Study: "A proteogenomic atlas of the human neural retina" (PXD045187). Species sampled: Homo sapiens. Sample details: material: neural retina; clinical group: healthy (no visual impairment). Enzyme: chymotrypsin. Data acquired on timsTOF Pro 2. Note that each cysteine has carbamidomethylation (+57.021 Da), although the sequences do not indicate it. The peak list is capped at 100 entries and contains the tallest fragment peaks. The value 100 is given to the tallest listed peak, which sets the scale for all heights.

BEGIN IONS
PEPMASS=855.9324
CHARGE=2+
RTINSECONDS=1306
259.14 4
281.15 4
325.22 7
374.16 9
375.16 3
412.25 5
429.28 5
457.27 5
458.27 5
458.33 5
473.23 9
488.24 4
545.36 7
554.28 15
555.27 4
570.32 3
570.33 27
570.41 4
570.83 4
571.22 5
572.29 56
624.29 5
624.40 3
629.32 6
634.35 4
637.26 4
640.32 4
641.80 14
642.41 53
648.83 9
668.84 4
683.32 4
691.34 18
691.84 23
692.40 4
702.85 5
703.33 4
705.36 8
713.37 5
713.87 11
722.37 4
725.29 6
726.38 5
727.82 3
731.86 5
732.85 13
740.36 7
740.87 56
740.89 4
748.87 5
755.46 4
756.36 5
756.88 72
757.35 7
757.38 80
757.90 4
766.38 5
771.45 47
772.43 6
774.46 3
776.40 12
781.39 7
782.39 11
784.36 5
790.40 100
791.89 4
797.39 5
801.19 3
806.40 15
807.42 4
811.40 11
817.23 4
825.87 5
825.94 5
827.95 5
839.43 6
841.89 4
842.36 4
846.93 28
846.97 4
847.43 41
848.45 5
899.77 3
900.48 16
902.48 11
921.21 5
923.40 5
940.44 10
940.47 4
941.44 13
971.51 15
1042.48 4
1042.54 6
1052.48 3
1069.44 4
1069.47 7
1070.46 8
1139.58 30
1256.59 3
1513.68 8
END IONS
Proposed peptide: VVSGNDPAAEEPSRAVL (confident)
PTMs: none
Chemical formula: C72H119N21O27
Precursor mass error: -4.8 ppm
Bond coverage: 13 of 16
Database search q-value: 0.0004
Protein match: Microtubule-associated protein 1B (MAP1B, P46821)
Species: Homo sapiens
Residues the ladder does not order: G4-D6, S13-R14
Assigned peaks:
- 790.40: b(16)++
- 757.38: y(15)++ isotope
- 756.88: y(15)++
- 572.29: b(6)
- 740.87: b(15)++
- 642.41: y(6)
- 771.45: y(7)
- 847.43: prec-NH3++
- 1139.58: y(11)
- 846.93: prec-H2O++
- 900.48: y(8)
- 554.28: b(6)-H2O
- 971.51: y(9)
- 806.40: y(16)++
- 811.40: b(9)
- 940.44: b(10)
- 1070.46: b(11) isotope
- 705.36: b(14)++
- 545.36: y(5)
- 740.36: b(8)
- 1069.47: b(11)
- 781.39: b(16)-H2O++
- 1042.54: y(10)
- 923.40: b(10)-NH3
- 731.86: b(15)-H2O++
- 713.37: y(14)++
- 797.39: y(16)-H2O++
- 570.83: y(11)++ isotope
- 722.37: b(8)-H2O
- 555.27: b(6)-NH3
- 570.32: y(11)++
- 1052.48: b(11)-NH3
- 624.40: y(6)-H2O